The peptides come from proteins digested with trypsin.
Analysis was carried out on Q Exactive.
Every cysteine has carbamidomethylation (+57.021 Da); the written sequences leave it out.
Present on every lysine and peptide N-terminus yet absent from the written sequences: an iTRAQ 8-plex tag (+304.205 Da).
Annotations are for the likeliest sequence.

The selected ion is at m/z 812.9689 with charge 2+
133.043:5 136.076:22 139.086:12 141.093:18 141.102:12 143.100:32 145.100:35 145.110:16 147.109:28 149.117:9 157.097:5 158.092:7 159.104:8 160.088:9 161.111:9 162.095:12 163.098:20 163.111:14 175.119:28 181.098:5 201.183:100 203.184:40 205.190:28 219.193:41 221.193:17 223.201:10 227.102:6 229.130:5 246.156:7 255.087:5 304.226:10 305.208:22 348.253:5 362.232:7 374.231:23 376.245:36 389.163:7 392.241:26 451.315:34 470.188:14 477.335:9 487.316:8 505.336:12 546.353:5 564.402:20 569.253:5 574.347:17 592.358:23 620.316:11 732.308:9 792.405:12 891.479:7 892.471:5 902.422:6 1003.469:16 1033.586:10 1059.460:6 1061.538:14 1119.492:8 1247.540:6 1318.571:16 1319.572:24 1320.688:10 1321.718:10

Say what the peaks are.
392.24: b1, 451.32: y1, 477.34: a2, 487.32: b2-H2O, 505.34: b2, 564.40: y2, 574.35: b3-H2O, 592.36: b3, 1033.59: y6, 1061.54: b7

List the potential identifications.
  SLSPEQDIK, confident, 99%
Probably co-isolated: AEDTAVYYCAR (2+), giving 175.12: y1, 246.16: y2, 620.32: b3, 732.31: y5, 792.41: b5, 1003.47: y8, 1247.54: y10